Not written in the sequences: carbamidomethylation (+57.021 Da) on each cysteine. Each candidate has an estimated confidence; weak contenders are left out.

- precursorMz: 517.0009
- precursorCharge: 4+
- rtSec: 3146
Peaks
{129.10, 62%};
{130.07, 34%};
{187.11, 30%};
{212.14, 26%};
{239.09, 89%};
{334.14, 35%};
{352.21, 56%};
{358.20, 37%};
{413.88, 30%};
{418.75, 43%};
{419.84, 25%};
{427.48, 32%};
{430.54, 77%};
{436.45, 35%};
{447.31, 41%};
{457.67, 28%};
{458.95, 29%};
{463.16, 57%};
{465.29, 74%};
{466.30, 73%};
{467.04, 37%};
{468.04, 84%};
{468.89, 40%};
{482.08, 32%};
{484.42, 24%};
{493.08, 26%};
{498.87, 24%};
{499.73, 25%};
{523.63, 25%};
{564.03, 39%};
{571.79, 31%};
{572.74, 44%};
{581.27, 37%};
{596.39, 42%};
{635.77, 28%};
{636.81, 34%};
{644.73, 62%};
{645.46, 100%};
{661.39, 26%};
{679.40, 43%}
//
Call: HTILVDPNNRQHDS(ph)PNK
How sure: firm, 99%
Molecular formula: C83H134N29O31P
Precursor mass error: +10.0 ppm
Intensity explained: 40%
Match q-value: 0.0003
From protein: Pheromone-processing carboxypeptidase KEX1 (KEX1, P09620)
Location: 647-663
Organism: Saccharomyces cerevisiae
Neutral mass: 2063.974 Da
Annotated peaks:
mz,ion
129.10,y1-H2O+
239.09,b2+
334.14,b3-H2O+
352.21,b3+
358.20,y3+
447.31,b4-H2O+
463.16,y11+++
465.29,b4+
581.27,b10++
635.77,b11-H2O++
645.46,y10++
661.39,b6-H2O+
679.40,b6+

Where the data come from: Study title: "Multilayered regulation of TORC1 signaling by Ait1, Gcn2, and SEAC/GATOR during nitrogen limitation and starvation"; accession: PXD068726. Biological source: Saccharomyces cerevisiae. Proteins reduced/alkylated (TCEP, iodoacetamide), digested with LysC then trypsin, C18 desalted, phosphopeptides enriched with Ti(IV)-IMAC (flow-through kept for total protein); label-free LC-MS/MS on Orbitrap Fusion Lumos. Enzymatic digestion was performed using trypsin. The spectra were recorded on Orbitrap Fusion Lumos. MS2 resolution: low (0.5 m/z tolerance).